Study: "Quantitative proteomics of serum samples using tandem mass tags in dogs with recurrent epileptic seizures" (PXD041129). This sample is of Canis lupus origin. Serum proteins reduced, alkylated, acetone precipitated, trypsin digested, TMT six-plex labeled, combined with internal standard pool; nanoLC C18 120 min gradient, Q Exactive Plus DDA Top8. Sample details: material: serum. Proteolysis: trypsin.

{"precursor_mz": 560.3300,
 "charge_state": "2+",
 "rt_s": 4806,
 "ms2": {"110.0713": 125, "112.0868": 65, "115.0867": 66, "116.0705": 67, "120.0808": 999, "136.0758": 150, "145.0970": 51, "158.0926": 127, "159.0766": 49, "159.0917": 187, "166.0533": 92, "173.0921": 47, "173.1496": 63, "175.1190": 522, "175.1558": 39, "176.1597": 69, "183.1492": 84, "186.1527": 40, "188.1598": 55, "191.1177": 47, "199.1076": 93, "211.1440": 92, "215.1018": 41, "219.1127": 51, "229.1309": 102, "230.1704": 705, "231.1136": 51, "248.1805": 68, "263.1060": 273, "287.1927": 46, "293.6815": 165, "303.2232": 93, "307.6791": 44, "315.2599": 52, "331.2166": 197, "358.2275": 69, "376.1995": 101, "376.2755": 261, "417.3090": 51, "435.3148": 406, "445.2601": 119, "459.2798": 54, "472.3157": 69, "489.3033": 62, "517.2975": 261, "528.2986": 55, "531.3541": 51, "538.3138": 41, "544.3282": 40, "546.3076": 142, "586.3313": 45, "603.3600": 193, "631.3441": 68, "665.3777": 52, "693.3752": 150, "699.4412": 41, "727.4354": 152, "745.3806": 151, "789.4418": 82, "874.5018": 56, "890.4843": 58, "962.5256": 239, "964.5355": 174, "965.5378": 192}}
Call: [+229.1629]-TWPIFAR - firm, 99%
Modified residues: a TMT 6/10/11-plex tag on the N-terminus | Molecular formula: C52[13C]4H83N12[15N]O11 | Monoisotopic mass: 1118.6440 Da | Error: +1.3 ppm | Explained intensity: 47% | Cleavages seen: 5 of 6 | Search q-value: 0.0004 | Order not fixed by the main ion series: P3-I4
Identified fragments: 120.0808: imm F | 230.1704: whole tag | 175.1190: y1 | 517.2975: b2 | 331.2166: b1 | 603.3600: y5 | 159.0917: imm W | 727.4354: b4 | 158.0926: y1-NH3 | 229.1309: y2-NH3 | 376.1995: y3-NH3 | 303.2232: a1 | 789.4418: y6 | 112.0868: imm R-NH3 | 489.3033: a2 | 874.5018: b5 | 586.3313: y5-NH3 | 699.4412: a4